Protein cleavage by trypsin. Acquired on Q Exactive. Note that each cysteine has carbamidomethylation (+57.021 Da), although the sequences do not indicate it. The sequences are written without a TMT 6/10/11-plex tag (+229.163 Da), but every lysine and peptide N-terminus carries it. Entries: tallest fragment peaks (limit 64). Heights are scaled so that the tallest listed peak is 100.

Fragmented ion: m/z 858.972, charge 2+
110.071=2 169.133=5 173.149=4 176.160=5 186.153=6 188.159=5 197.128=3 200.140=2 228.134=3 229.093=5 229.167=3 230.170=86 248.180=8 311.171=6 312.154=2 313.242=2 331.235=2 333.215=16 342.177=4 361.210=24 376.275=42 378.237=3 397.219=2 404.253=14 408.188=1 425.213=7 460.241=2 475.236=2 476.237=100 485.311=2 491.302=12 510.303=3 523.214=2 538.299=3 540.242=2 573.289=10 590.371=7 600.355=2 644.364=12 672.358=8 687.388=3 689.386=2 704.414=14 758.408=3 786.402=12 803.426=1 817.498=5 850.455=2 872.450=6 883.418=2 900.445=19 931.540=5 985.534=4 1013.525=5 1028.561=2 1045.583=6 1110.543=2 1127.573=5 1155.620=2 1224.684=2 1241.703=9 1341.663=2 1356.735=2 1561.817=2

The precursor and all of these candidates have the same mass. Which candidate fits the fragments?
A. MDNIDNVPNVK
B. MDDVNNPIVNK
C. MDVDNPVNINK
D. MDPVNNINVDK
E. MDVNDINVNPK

MDPVNNINVDK, option D. Series b and y, matched ions: 6 for A, 6 for B, 6 for C, 18 for D and 6 for E.

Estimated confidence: 0.99
What each peak is: b(2) (476.237), tag ion (230.170), y(1) (376.275), b(1) (361.210), b(6) (900.445), a(1) (333.215), y(4) (704.414), y(2) (491.302), b(5) (786.402), a(4) (644.364), b(3) (573.289), y(9) (1241.703), b(4) (672.358), y(3) (590.371), PVNN internal (425.213), PVN internal (311.171), y(7) (1045.583), a(6) (872.450), b(8) (1127.573), NN internal (229.093), y(6) (931.540), y(5) (817.498), b(7) (1013.525), PV-CO internal (169.133), NNI internal (342.177), a(7) (985.534), a(5) (758.408), PV internal (197.128), PVNNI internal (538.299), NI internal (228.134), y(4)-NH3 (687.388), b(6)-NH3 (883.418), b(10) (1341.663), b(8)-NH3 (1110.543), y(7)-NH3 (1028.561), DPV internal (312.154), y(9)-NH3 (1224.684), y(10) (1356.735), NI-CO internal (200.140), p-NH3^2 (850.455)